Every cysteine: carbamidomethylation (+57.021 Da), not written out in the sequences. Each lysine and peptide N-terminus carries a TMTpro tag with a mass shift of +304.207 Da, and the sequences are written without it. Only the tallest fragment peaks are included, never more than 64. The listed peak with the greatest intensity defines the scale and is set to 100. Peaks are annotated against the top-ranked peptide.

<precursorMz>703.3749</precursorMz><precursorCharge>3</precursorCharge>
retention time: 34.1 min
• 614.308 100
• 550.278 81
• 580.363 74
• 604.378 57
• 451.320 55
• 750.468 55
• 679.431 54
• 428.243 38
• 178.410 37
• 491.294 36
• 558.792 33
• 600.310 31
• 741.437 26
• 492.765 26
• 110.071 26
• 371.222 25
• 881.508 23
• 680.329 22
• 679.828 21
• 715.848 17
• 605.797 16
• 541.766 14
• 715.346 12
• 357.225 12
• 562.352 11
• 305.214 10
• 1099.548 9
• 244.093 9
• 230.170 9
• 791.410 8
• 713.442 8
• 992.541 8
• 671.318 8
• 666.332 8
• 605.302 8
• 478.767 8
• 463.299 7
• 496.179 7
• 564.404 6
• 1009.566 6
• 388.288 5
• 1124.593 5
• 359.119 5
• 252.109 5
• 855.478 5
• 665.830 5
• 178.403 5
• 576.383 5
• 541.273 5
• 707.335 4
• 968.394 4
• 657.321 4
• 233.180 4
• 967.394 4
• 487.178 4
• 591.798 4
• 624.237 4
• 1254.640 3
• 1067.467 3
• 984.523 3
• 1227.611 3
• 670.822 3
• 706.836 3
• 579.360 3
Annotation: H immonium 110.071 | NE internal 244.093 | HN internal 252.109 | tag ion 305.214 | NED internal 359.119 | b3²⁺ 371.222 | b4²⁺ 428.243 | y1 451.320 | a1 463.299 | NEDQ internal 487.178 | b1 491.294 | b5²⁺ 492.765 | HNED internal 496.179 | b6-H2O²⁺ 541.273 | b6-NH3²⁺ 541.766 | b6²⁺ 550.278 | y2-H2O 562.352 | a2 576.383 | y2 580.363 | b2 604.378 | b7-H2O²⁺ 605.302 | b7-NH3²⁺ 605.797 | b7²⁺ 614.308 | b8-H2O²⁺ 670.822 | b8-NH3²⁺ 671.318 | y3 679.431 | b8²⁺ 679.828 | b8²⁺+i 680.329 | b9-NH3²⁺ 706.836 | b9-NH3²⁺+i 707.335 | a3 713.442 | b9²⁺ 715.346 | b9²⁺+i 715.848 | b3 741.437 | y4 750.468 | b4 855.478 | y5 881.508 | b5 984.523 | y6-NH3 992.541 | y6 1009.566 | b6 1099.548 | y7 1124.593 | b7 1227.611
Match: WLHNEDQMAVEK (99%)
Mods: only the fixed ones; Chemical formula: C81[13C]14H148N20[15N]4O27S; Theoretical neutral mass: 2107.1018 Da; Cleavages seen: 11 of 11; Taxon: Homo sapiens; Measured neutral mass: 2107.103 Da; Order not fixed by the main ion series: none

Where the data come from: The sample is from Homo sapiens. Cleavage enzyme: trypsin. Precursors were fragmented using HCD; instrument: Orbitrap Fusion Lumos.